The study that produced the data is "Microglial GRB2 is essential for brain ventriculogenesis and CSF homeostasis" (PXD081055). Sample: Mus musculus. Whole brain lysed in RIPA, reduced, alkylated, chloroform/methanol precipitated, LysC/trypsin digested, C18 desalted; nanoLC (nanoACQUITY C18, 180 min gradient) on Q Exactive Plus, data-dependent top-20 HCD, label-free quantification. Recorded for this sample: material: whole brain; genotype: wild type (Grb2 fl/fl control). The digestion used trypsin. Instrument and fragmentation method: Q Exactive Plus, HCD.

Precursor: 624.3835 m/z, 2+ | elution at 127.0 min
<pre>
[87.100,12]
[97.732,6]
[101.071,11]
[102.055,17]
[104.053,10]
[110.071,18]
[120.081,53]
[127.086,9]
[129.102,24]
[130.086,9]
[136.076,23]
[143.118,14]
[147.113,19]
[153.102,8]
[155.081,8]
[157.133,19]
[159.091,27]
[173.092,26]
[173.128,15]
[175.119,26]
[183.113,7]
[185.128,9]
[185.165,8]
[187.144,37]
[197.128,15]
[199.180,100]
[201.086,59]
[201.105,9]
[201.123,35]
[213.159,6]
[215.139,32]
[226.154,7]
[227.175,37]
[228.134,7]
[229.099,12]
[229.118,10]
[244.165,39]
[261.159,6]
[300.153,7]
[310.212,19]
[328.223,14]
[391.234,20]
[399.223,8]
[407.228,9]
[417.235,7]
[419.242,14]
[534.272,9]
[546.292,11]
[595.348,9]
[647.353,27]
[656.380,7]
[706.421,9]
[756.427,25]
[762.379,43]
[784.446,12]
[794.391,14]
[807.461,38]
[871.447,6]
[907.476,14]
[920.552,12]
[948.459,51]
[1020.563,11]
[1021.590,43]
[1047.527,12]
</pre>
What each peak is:
y1	147.113
y2	244.165
y3	391.234
y6	706.421
y7	807.461
y8	920.552
y9	1021.590
b2	227.175
b3	328.223
y1-H2O	129.102
y1-NH3	130.086
y2-H2O	226.154
b3-H2O	310.212
a2	199.180
int. TITT	417.235
imm. F	120.081
Best candidate: LITITTTLFPK, almost certain, 99%
PTMs: none
Calculated monoisotopic mass: 1246.7537 Da
Mass error: -1.0 ppm
From protein: Protein furry homolog (Fry, E9Q8I9)
Observed mass: 1246.752 Da
Order taken from the database: T6-L8
Further peaks fit a co-eluting peptide: AEVWDLDMLR (2+, m/z 624.31): y1 175.119, b2 201.086, b3 300.153, y3 419.242, y4 534.272, y5 647.353, y6 762.379, y7 948.459, y8 1047.527